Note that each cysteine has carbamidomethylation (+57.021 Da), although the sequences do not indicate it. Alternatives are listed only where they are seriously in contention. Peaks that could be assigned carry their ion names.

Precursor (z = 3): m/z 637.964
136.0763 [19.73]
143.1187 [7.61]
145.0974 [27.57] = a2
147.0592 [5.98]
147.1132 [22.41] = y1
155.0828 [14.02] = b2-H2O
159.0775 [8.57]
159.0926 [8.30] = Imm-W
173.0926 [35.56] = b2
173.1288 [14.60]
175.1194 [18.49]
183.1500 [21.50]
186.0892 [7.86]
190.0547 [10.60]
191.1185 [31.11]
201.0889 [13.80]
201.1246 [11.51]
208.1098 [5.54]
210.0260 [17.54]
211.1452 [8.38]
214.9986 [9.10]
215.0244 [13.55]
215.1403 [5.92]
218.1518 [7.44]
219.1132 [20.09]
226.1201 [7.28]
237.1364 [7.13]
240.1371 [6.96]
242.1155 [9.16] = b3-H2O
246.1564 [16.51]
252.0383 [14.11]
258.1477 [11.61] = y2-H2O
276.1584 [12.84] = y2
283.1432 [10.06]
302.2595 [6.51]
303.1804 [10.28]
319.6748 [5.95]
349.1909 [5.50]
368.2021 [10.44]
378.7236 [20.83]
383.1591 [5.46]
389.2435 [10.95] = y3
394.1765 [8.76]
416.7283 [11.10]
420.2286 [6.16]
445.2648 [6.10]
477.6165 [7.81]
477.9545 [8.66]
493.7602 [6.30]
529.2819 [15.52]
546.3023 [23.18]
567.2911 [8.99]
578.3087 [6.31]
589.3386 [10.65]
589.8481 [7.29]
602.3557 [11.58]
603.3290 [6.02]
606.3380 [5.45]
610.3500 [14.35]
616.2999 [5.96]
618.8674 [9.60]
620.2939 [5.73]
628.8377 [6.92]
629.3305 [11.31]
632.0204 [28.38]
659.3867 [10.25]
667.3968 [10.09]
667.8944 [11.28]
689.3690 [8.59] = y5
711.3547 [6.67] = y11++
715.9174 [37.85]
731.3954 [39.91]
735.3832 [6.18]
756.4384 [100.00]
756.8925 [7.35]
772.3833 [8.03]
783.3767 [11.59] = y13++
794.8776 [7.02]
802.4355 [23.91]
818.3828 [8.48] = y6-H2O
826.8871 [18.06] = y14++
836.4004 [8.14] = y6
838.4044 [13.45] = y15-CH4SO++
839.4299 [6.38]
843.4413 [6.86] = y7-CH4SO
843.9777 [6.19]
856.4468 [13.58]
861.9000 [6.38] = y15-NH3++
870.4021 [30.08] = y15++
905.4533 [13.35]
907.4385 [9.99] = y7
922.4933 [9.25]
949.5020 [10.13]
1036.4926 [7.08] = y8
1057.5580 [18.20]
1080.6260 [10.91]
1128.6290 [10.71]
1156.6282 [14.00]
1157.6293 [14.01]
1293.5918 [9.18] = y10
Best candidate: ATSSGSKEQEAM(+15.99)NWLEK - near certain, 99%
Chemical formula: C79H126N22O31S
Theoretical neutral mass: 1910.8680 Da
Share of listed intensity explained: 23%
Bond coverage: 12 of 16
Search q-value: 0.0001
Protein's organism: Ectocarpus siliculosus

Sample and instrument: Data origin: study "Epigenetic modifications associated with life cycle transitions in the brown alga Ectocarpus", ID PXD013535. The origin of the sample is Ectocarpus siliculosus. Enzyme: trypsin. Acquisition details: instrument Q Exactive HF-X, fragmentation HCD.